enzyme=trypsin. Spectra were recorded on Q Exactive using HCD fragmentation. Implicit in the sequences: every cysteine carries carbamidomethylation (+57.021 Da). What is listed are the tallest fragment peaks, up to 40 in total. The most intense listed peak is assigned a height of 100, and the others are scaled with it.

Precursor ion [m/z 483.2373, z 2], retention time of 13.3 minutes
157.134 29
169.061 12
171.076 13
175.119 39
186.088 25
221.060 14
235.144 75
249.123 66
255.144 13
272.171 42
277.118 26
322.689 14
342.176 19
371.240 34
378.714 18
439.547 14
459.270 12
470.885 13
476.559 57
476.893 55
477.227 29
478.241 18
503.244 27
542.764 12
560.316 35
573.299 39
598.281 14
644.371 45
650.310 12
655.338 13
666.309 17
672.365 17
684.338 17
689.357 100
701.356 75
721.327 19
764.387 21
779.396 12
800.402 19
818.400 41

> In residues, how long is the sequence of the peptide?
It has 8 residues.

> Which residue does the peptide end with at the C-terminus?
Arginine, i.e. R.

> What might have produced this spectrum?
#1 FEETNVAR - confident

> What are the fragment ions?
{"175.119": "y(1)", "459.270": "y(4)", "560.316": "y(5)", "689.357": "y(6)", "818.400": "y(7)", "277.118": "b(2)", "249.123": "a(2)"}